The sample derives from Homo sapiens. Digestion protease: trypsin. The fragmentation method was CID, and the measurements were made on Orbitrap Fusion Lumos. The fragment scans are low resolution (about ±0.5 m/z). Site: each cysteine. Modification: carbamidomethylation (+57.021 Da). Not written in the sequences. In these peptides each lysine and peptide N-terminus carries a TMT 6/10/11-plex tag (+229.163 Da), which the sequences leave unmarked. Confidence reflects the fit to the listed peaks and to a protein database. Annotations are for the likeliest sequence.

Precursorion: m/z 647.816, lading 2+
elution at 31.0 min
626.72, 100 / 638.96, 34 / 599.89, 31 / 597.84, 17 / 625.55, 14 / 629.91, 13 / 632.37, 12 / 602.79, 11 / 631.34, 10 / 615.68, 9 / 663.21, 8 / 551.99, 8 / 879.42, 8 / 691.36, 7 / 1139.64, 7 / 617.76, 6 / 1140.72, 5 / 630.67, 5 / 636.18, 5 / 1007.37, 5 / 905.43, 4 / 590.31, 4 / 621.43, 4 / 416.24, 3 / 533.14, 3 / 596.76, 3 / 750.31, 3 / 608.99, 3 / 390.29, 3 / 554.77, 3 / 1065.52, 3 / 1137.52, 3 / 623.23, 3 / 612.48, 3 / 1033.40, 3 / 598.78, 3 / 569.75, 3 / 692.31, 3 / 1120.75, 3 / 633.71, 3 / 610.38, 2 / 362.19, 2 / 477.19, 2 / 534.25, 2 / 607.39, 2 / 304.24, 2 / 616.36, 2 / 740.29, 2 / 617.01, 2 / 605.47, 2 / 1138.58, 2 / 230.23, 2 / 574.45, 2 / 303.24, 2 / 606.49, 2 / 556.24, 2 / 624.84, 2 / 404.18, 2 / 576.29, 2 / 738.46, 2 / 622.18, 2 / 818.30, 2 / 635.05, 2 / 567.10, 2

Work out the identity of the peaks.
mz,ion
362.19,a1
390.29,b1
416.24,y3
477.19,b2
534.25,b3
632.37,y5
638.96,precursor-H2O++
663.21,b4
750.31,b5
879.42,b6
905.43,y8
1007.37,b7

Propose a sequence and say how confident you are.
CSGESEQLR
Match probability: 99%
Other possibilities: n/a

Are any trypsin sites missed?
None present.

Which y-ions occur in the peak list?
y3, y5 and y8.

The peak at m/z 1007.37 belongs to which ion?
The ion b7 accounts for m/z 1007.37: the first 7 residues (CSGESEQ), charge 1+.